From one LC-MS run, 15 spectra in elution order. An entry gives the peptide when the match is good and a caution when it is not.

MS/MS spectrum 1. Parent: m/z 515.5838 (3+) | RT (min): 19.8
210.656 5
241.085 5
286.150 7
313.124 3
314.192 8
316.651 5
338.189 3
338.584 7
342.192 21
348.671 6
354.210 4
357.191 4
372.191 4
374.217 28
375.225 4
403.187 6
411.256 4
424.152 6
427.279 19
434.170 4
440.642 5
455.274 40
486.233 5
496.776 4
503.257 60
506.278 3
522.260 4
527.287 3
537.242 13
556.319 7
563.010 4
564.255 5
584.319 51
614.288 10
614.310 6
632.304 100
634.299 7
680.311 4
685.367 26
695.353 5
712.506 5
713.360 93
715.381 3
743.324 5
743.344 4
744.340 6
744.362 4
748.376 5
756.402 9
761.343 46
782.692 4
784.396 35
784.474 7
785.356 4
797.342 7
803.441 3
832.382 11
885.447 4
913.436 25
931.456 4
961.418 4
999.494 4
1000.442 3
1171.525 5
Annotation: [(374.217, "y(3)"), (503.257, "y(4)"), (632.304, "y(5)"), (316.651, "y(5)++"), (761.343, "y(6)"), (832.382, "y(7)"), (961.418, "y(8)"), (342.192, "b(2)"), (455.274, "b(3)"), (584.319, "b(4)"), (713.360, "b(5)"), (784.396, "b(6)"), (913.436, "b(7)"), (1171.525, "b(9)"), (286.150, "y(2)-NH3"), (357.191, "y(3)-NH3"), (486.233, "y(4)-NH3"), (614.288, "y(5)-H2O"), (743.324, "y(6)-H2O"), (695.353, "b(5)-H2O"), (348.671, "b(5)-NH3++"), (314.192, "a(2)"), (427.279, "a(3)"), (556.319, "a(4)"), (685.367, "a(5)"), (756.402, "a(6)"), (885.447, "a(7)")]
First choice: (+57.02)-RQLEEAEEEAQR (0.65); alternatively anything else (0.35)

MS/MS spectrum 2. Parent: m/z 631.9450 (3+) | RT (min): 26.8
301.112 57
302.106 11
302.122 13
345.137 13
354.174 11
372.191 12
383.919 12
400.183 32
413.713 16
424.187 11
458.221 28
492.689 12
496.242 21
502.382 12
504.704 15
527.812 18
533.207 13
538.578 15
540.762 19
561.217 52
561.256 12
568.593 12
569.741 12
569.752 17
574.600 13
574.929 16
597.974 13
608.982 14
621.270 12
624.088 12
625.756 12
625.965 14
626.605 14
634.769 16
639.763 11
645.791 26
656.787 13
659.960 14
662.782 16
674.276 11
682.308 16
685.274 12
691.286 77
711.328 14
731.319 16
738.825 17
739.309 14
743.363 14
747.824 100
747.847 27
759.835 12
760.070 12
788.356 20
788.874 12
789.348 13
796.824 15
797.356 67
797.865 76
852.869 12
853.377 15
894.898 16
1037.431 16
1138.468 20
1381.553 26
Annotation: [(685.274, "y(5)"), (1037.431, "y(8)"), (1138.468, "y(9)"), (569.741, "y(9)++"), (1381.553, "y(11)"), (691.286, "y(11)++"), (747.824, "y(12)++"), (797.356, "y(13)++"), (301.112, "b(3)"), (400.183, "b(4)"), (759.835, "b(13)++"), (625.756, "y(10)-NH3++"), (738.825, "y(12)-H2O++"), (739.309, "y(12)-NH3++"), (788.356, "y(13)-H2O++"), (852.869, "y(14)-NH3++"), (496.242, "b(5)-NH3"), (345.137, "int. NET"), (458.221, "int. INET"), (853.377, "y(14)-NH3++ isotope")]
First choice: DGQVINETSQHH(+57.02)DDLE (0.20); alternatively DGQVINETSQHHDDLE(+57.02) (0.10); alternatively DGQVINETSQHHDD(+57.02)LE (0.05); alternatively anything else (0.65)

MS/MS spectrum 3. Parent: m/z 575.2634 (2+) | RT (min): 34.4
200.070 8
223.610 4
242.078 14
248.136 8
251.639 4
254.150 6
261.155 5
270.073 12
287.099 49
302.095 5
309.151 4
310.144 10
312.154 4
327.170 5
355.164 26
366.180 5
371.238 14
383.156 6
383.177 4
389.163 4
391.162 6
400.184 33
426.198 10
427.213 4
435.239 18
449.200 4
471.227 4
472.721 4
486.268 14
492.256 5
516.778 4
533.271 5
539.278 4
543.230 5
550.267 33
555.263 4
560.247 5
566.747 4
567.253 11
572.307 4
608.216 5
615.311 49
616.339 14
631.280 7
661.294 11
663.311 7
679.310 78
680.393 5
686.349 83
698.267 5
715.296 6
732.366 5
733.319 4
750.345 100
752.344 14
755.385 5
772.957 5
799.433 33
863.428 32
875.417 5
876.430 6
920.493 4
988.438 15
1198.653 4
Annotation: [(435.239, "y(3)"), (550.267, "y(4)"), (679.310, "y(5)"), (750.345, "y(6)"), (863.428, "y(7)"), (287.099, "b(2)"), (400.184, "b(3)"), (471.227, "b(4)"), (715.296, "b(6)"), (486.268, "y(4)-CH4SO"), (615.311, "y(5)-CH4SO"), (661.294, "y(5)-H2O"), (686.349, "y(6)-CH4SO"), (733.319, "y(6)-NH3"), (799.433, "y(7)-CH4SO"), (270.073, "b(2)-NH3"), (383.156, "b(3)-NH3"), (698.267, "b(6)-NH3"), (566.747, "precursor-NH3++")]
First choice: (+57.02)-DNLAEDIM(+15.99)R (0.45); alternatively D(+57.02)NLAEDIM(+15.99)R (0.20); alternatively anything else (0.35)

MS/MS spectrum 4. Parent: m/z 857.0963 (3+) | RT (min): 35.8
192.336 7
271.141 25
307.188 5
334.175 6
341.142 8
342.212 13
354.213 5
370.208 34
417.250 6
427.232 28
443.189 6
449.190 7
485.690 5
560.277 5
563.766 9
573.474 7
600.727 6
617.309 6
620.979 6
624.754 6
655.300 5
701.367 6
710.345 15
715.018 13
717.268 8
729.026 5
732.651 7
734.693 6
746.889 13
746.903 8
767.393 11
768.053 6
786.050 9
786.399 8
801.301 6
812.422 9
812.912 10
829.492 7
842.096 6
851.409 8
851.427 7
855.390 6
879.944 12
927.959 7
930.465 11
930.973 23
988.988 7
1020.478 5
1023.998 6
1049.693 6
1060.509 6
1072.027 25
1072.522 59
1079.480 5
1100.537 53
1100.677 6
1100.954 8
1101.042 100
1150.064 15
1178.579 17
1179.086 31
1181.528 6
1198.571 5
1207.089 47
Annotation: [(417.250, "y(3)"), (563.766, "y(10)++"), (746.889, "y(13)++"), (879.944, "y(15)++"), (930.465, "y(16)++"), (1072.027, "y(19)++"), (1100.537, "y(20)++"), (1150.064, "y(21)++"), (1178.579, "y(22)++"), (786.050, "y(22)+++"), (1207.089, "y(23)++"), (271.141, "b(3)"), (370.208, "b(4)"), (427.232, "b(5)"), (710.345, "b(8)"), (1198.571, "y(23)-NH3++"), (342.212, "a(4)"), (851.409, "precursor-NH3+++"), (930.973, "y(16)++ isotope"), (1072.522, "y(19)++ isotope"), (1101.042, "y(20)++ isotope"), (1179.086, "y(22)++ isotope")]
First choice: (+57.02)-VGGVGPADTHEPLRPEAEPGELER (0.40); alternatively anything else (0.60)

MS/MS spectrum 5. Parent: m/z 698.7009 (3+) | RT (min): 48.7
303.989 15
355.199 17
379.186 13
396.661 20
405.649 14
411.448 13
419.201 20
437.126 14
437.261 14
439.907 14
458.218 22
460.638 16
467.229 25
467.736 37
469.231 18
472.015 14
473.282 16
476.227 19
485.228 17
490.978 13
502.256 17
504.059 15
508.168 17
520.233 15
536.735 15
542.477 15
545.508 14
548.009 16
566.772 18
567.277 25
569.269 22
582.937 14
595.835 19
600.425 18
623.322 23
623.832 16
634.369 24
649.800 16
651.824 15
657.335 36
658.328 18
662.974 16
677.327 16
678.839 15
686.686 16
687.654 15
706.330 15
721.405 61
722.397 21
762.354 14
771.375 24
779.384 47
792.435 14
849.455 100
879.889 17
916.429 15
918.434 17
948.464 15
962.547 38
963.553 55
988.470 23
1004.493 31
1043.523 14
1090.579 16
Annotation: [(634.369, "y(5)"), (721.405, "y(6)"), (792.435, "y(7)"), (849.455, "y(8)"), (962.547, "y(9)"), (1090.579, "y(10)"), (779.384, "b(8)"), (467.229, "b(10)++"), (1004.493, "b(11)"), (566.772, "b(12)++"), (623.322, "b(13)++"), (651.824, "b(14)++"), (419.201, "b(3)-NH3"), (476.227, "b(4)-NH3"), (762.354, "b(8)-NH3"), (916.429, "b(10)-NH3"), (458.218, "b(10)-H2O++"), (678.839, "b(15)-NH3++"), (567.277, "b(12)++ isotope")]
First choice: (+57.02)-QHLGATGGPGAQLGASFLQAR (0.20); alternatively QH(+57.02)LGATGGPGAQLGASFLQAR (0.10); alternatively anything else (0.70)

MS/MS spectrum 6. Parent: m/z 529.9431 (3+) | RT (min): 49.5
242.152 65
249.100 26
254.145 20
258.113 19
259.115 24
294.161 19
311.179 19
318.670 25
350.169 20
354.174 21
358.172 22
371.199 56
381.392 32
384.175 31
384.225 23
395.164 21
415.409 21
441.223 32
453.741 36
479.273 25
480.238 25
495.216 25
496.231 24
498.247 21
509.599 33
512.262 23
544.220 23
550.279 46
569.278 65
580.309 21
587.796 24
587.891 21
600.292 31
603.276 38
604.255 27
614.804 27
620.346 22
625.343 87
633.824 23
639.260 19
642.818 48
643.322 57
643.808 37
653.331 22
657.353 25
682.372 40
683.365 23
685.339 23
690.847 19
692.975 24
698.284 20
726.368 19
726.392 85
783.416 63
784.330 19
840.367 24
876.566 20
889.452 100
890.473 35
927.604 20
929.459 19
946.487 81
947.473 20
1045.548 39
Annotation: [(498.247, "y(3)"), (569.278, "y(4)"), (682.372, "y(5)"), (783.416, "y(6)"), (946.487, "y(7)"), (1045.548, "y(8)"), (587.796, "y(9)++"), (480.238, "y(3)-H2O"), (929.459, "y(7)-NH3"), (642.818, "y(10)-H2O++"), (643.322, "y(10)-NH3++"), (889.452, "b(8)-NH3")]
First choice: TALQEVYTLAEH(+57.02)R (0.55); alternatively TALQEVYTLAE(+57.02)HR (0.15); alternatively anything else (0.30)

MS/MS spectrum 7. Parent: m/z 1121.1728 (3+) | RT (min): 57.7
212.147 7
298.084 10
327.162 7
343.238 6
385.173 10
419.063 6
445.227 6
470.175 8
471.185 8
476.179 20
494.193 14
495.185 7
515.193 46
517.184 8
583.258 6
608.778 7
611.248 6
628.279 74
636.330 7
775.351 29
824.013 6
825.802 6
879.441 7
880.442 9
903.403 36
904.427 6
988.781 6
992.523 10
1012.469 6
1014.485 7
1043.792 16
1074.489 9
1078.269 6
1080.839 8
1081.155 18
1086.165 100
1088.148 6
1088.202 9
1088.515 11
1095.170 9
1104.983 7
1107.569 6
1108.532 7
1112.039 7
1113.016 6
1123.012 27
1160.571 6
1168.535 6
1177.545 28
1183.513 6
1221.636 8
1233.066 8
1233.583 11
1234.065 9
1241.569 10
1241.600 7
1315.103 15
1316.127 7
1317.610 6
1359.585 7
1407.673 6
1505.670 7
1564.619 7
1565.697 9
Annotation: [(515.193, "b(4)"), (628.279, "b(5)"), (775.351, "b(6)"), (903.403, "b(7)")]
First choice: (+57.02)-C(+57.02)PEALFQPC(+57.02)FLGMESC(+57.02)GIHETTFNSIMK (0.40); alternatively anything else (0.60)

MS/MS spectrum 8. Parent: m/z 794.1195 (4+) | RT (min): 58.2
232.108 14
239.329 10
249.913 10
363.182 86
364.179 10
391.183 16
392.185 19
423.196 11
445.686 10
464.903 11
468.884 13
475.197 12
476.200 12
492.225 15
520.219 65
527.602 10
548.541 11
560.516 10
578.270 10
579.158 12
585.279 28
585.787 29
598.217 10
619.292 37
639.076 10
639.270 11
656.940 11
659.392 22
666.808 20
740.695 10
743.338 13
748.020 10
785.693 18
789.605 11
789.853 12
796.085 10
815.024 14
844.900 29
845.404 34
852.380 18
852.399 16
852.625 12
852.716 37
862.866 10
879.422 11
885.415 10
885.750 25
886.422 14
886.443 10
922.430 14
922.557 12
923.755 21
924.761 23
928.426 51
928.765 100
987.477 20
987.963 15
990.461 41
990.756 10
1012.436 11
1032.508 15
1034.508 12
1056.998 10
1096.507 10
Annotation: [(1032.508, "y(9)"), (585.279, "y(10)++"), (666.808, "y(11)++"), (844.900, "y(15)++"), (987.477, "y(18)++"), (785.693, "y(21)+++"), (852.399, "y(23)+++"), (885.415, "y(24)+++"), (928.426, "y(25)+++"), (990.461, "y(26)+++"), (391.183, "b(2)"), (520.219, "b(3)"), (619.292, "b(4)"), (743.338, "b(12)++"), (363.182, "a(2)"), (492.225, "a(3)"), (789.605, "precursor-H2O++++"), (789.853, "precursor-NH3++++"), (845.404, "y(15)++ isotope"), (885.750, "y(24)+++ isotope"), (928.765, "y(25)+++ isotope")]
First choice: (+57.02)-FWEVISDEHGIDPTGTYHGDSDLQLER (0.40); alternatively anything else (0.60)

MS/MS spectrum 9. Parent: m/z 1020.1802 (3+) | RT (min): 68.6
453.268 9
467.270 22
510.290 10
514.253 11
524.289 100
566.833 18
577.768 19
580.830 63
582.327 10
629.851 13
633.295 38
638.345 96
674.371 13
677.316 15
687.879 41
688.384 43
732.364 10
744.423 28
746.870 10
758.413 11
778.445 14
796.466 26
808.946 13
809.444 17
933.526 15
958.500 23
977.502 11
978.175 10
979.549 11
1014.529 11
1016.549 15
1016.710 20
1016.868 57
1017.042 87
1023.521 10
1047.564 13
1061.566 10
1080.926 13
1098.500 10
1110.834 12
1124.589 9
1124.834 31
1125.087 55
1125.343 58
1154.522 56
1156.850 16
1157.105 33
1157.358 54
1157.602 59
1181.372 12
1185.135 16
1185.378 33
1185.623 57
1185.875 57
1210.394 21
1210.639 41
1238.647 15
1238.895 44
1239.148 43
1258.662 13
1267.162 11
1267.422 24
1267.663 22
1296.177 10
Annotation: [(1154.522, "y(9)"), (577.768, "y(9)++"), (514.253, "b(5)"), (677.316, "b(6)")]
First choice: EIAEAYLGYPVTNAVITVPAYFND(+57.02)SQR (0.35); alternatively anything else (0.65)

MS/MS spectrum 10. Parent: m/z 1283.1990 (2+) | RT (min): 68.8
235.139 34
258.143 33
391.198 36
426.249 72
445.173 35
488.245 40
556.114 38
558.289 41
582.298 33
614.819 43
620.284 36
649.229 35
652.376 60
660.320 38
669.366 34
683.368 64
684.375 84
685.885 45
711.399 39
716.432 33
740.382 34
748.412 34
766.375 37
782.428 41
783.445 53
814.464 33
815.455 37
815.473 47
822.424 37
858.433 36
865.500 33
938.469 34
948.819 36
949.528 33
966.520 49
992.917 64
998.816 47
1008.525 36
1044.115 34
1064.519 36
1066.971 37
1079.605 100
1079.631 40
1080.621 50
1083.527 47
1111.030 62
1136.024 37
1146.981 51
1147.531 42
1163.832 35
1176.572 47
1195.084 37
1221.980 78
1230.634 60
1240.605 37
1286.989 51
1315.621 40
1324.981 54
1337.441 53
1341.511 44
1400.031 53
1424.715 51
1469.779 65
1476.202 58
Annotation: [(740.382, "y(6)"), (683.368, "b(6)"), (782.428, "b(7)"), (822.424, "y(7)-NH3"), (1083.527, "y(9)-NH3"), (966.520, "b(9)-H2O"), (1079.605, "b(10)-H2O")]
First choice: (+57.02)-LQVGEVVTTIPTIGFNVETVTYK (0.35); alternatively RHEPRFPELAALADPHAQLLQR (0.10); alternatively anything else (0.55)

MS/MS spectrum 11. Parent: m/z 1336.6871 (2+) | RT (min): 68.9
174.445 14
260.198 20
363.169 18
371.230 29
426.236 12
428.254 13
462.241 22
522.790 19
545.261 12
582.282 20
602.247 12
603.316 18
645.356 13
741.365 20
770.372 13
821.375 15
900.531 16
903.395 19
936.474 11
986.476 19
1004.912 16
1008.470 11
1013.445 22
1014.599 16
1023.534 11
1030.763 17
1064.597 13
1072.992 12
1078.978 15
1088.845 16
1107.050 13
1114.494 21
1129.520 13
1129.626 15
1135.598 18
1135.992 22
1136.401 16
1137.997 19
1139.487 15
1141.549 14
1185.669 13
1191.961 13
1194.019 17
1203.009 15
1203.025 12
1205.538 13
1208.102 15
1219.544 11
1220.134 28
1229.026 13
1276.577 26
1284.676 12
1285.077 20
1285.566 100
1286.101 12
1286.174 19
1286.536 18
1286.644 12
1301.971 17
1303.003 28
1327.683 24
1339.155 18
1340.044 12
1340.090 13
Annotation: no assignments
First choice: unassigned

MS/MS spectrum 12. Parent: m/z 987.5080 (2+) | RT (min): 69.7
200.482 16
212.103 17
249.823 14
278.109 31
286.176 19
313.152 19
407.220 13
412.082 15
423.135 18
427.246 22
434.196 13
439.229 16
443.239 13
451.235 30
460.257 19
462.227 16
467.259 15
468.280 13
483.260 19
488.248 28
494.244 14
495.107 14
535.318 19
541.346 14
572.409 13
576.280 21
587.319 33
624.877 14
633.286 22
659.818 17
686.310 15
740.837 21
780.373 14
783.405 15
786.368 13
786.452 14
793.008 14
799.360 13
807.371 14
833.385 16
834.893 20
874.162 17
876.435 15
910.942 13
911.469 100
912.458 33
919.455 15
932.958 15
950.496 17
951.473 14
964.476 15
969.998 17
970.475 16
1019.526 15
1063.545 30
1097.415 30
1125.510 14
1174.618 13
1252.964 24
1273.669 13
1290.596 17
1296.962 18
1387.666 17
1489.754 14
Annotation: [(439.229, "y(3)"), (911.469, "y(7)"), (1387.666, "y(11)"), (278.109, "b(2)"), (488.248, "b(4)"), (587.319, "b(5)"), (964.476, "b(8)"), (1063.545, "b(9)"), (1273.669, "b(11)"), (783.405, "b(7)-H2O"), (460.257, "a(4)")]
First choice: (+57.02)-YGPIVDVYVPLDFYTR (0.40); alternatively anything else (0.60)

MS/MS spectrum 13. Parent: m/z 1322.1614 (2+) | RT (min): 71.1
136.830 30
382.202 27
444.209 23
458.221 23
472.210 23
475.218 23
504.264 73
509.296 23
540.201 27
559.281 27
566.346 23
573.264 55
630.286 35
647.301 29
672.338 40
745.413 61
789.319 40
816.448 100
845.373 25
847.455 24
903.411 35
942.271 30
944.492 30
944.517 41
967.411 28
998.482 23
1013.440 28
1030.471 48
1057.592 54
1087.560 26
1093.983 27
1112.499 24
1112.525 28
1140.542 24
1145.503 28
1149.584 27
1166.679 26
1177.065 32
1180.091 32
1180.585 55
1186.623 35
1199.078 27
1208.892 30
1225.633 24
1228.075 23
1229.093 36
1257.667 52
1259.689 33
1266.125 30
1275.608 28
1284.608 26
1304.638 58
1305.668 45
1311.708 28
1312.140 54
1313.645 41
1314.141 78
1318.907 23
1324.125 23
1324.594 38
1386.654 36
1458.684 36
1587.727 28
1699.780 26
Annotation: [(504.264, "y(4)"), (745.413, "y(6)"), (816.448, "y(7)"), (944.517, "y(8)"), (1057.592, "y(9)"), (1186.623, "y(10)"), (1257.667, "y(11)"), (472.210, "b(4)"), (789.319, "b(7)"), (1030.471, "b(9)"), (1145.503, "b(10)"), (1386.654, "b(12)"), (1699.780, "b(15)"), (1228.075, "y(22)-H2O++"), (1013.440, "b(9)-NH3"), (444.209, "a(4)"), (1313.645, "precursor-NH3++"), (1314.141, "precursor-NH3++ isotope")]
First choice: (+57.02)-LDGETTDLQDQIAELQAQIDELK (0.65); alternatively anything else (0.35)

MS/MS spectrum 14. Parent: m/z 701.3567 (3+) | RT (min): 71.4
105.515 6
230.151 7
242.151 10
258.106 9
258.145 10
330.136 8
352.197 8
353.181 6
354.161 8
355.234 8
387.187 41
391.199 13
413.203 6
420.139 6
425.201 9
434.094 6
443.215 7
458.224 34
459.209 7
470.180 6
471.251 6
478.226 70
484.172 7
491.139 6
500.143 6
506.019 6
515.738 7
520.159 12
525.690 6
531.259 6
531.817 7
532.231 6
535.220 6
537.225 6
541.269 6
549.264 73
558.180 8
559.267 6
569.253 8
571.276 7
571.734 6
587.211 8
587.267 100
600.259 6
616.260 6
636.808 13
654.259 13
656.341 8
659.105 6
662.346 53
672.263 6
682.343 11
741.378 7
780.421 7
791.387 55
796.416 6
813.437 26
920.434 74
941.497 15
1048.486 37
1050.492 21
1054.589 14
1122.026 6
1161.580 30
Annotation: [(391.199, "y(3)"), (478.226, "y(4)"), (549.264, "y(5)"), (662.346, "y(6)"), (791.387, "y(7)"), (920.434, "y(8)"), (1048.486, "y(9)"), (1161.580, "y(10)"), (258.145, "b(2)"), (387.187, "b(3)"), (458.224, "b(4)"), (587.267, "b(5)"), (813.437, "b(7)"), (941.497, "b(8)"), (1054.589, "b(9)"), (531.259, "y(5)-H2O"), (532.231, "y(5)-NH3"), (515.738, "y(9)-H2O++"), (636.808, "y(11)-NH3++"), (569.253, "b(5)-H2O"), (682.343, "b(6)-H2O"), (230.151, "a(2)"), (242.151, "int. LQ"), (355.234, "int. ILQ"), (443.215, "int. LEAE")]
First choice: (+57.02)-SLEAEILQLQEELASSER (0.70); alternatively anything else (0.30)

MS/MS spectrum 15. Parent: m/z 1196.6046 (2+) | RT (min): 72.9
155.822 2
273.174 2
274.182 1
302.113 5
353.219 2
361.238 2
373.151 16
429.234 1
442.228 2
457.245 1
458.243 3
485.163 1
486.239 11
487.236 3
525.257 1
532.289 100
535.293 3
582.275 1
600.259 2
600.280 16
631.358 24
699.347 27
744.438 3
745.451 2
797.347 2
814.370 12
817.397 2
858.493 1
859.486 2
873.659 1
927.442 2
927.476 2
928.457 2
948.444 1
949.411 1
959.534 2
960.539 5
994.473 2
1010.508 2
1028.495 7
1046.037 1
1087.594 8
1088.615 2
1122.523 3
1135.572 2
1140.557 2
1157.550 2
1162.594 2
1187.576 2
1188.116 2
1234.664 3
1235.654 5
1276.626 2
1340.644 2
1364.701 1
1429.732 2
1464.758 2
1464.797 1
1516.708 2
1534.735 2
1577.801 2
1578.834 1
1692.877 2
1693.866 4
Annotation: [(532.289, "y(4)"), (631.358, "y(5)"), (744.438, "y(6)"), (858.493, "y(7)"), (959.534, "y(8)"), (1087.594, "y(9)"), (1234.664, "y(10)"), (1464.758, "y(12)"), (1577.801, "y(13)"), (1692.877, "y(14)"), (928.457, "b(9)"), (1534.735, "b(14)"), (302.113, "b(3)-H2O"), (373.151, "b(4)-H2O"), (486.239, "b(5)-H2O"), (797.347, "b(8)-H2O"), (1516.708, "b(14)-H2O"), (1187.576, "precursor-H2O++"), (429.234, "int. VDLT"), (457.245, "int. QTNL"), (1693.866, "y(14) isotope")]
First choice: FDGALN(-17.03)VDLTEFQTNLVPYPR (0.65); alternatively anything else (0.35)

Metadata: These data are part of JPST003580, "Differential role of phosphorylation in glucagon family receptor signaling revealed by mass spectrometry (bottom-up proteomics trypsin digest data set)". Sample source (organism): Homo sapiens. Proteolysis: trypsin.